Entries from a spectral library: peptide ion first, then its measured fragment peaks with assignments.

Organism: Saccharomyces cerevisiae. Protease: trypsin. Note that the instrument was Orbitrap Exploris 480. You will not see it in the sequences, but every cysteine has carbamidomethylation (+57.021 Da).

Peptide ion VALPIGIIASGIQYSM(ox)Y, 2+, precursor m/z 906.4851
* 381.249: 100.0 [b4]
* 551.354: 87.5 [b6]
* 329.116: 80.5 [y2]
* 664.435: 75.3 [b7]
* 565.372: 63.0 [int(PIGIIA)]
* 171.113: 60.4 [b2]
* 494.335: 58.3 [b5]
* 353.254: 56.5 [a4]
* 136.076: 55.1 [imm. Y]
* 235.075: 55.0 [int(SM(ox))]
* 268.167: 53.4 [int(PIG)]
* 183.149: 49.1 [int(LP-CO)]
* 416.147: 42.8 [y3]
* 842.471: 42.8
* 822.508: 37.1
* 398.138: 30.6 [y3-H2O]
* 466.338: 28.2 [a5]
* 211.145: 28.0 [int(LP)]
* 143.119: 27.2 [a2]
* 265.118: 26.3 [y2-CH4SO]
* 284.197: 26.3 [b3]
* 950.563: 25.0
* 579.212: 24.4 [y4]
* 452.287: 23.8
* 707.271: 23.3 [y5]
* 101.071: 23.0 [imm. Q]
* 380.129: 21.6
* 636.433: 21.6
* 457.238: 21.6
* 777.516: 20.1 [b8]
* 154.050: 19.5
* 802.418: 19.3
* 709.414: 18.8
* 283.110: 18.6
* 733.386: 18.6
* 570.331: 18.5
* 992.631: 18.0 [b11]
* 549.279: 17.5
* 120.080: 17.4
* 292.129: 17.2 [int(QY)]
* 218.050: 17.0
* 620.303: 15.6
* 442.266: 15.0
* 974.616: 14.9 [b11-H2O]
* 1600.264: 14.3
* 285.191: 13.8
* 361.153: 13.2
* 299.173: 13.2 [int(GIQ)]
* 480.319: 13.0
* 557.289: 12.6
* 282.180: 12.5 [int(ALP)]
* 129.964: 12.5
* 561.200: 12.1 [y4-H2O]
* 523.360: 11.3 [a6]
* 352.157: 11.1
* 155.562: 11.0
* 187.571: 10.4
* 180.061: 10.4
* 227.521: 10.2
* 149.788: 10.0
* 322.653: 9.9
* 211.979: 9.3
Probability: 99%